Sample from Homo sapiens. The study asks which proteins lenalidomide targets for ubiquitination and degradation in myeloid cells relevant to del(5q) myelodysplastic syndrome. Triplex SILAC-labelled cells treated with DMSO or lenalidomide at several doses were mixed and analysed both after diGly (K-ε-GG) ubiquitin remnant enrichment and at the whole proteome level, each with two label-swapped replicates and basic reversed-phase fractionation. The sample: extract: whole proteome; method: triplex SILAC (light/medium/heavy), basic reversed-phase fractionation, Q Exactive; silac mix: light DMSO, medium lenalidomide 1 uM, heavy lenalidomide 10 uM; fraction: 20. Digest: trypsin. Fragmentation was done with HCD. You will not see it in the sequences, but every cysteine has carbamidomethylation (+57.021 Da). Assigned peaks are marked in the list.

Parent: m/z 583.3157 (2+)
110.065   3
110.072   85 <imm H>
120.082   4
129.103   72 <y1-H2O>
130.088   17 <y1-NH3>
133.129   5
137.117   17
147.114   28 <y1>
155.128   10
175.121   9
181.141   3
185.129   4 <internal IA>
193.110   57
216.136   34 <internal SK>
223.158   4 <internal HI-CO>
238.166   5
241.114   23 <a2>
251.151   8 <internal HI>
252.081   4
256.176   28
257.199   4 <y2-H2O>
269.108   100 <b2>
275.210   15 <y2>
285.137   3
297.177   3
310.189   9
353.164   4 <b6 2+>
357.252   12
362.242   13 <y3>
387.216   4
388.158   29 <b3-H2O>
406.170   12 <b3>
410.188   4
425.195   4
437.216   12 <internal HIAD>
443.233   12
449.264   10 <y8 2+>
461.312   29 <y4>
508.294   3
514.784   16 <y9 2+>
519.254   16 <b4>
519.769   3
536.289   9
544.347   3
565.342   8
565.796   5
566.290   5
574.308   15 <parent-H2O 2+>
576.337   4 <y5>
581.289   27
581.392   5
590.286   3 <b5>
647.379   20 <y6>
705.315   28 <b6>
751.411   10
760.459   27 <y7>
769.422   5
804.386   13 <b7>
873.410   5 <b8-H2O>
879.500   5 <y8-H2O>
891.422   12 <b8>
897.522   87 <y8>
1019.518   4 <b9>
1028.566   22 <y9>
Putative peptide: HMHIADVSKK (very high)
Formula: C50H84N16O14S; Mass error: +8.1 ppm; Explained intensity: 73%; Protein: Syntaxin-binding protein 2 (STXBP2, Q15833); Location: 293-302; Residues the ladder does not order: none